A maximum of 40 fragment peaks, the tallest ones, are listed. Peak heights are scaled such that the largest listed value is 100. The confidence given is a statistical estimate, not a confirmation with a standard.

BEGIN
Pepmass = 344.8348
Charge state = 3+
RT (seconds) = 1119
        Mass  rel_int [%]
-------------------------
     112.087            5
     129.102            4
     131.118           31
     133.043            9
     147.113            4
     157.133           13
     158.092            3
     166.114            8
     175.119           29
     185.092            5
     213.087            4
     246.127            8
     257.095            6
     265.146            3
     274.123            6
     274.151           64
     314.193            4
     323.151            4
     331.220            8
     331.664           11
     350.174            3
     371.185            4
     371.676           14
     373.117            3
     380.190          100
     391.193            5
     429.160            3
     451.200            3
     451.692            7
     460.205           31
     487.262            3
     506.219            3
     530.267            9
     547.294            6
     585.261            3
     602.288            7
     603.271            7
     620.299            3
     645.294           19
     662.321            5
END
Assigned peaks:
| m/z | ion |
|---|---|
| 380.190 | y6++ |
| 274.151 | y4++ |
| 460.205 | y7++ |
| 175.119 | y1 |
| 645.294 | y5-NH3 |
| 371.676 | y6-NH3++ |
| 331.664 | y5++ |
| 133.043 | imm C(cam) |
| 530.267 | y4-NH3 |
| 166.114 | y2++ |
| 246.127 | a2 |
| 331.220 | y2 |
| 451.692 | y7-NH3++ |
| 274.123 | b2 |
| 547.294 | y4 |
| 112.087 | imm R-NH3 |
| 662.321 | y5 |
| 185.092 | int(PD-CO) |
| 371.185 | y6-H2O++ |
| 213.087 | int(PD) |
| 314.193 | y2-NH3 |
| 323.151 | y5-NH3++ |
| 585.261 | int(PDSER) |
| 451.200 | y7-H2O++ |
| 429.160 | int(PDSE) |
| 158.092 | y1-NH3 |
| 373.117 | int(C(cam)PD) |
| 265.146 | y4-H2O++ |
Assignment: LC(cam)PDSERR
Posterior probability: 99%
Competing matches: none in contention
Molecular formula: C40H69N15O15S; Precursor error: +0.7 ppm; Bonds covered: 6 of 7; Protein's organism: Homo sapiens; Precursor neutral mass: 1031.483 Da; Stretches of unproven order: S5-E6

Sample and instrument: Sample source (organism): Homo sapiens. The sample: clinical group: histologically normal; time: adult; material: CD8+ T cells; extract: SDS-PAGE gel protein fractionation; method: gel fractionation, LTQ Orbitrap Elite; fraction: 10. The sample was digested using trypsin. The peptide ions were fragmented by HCD.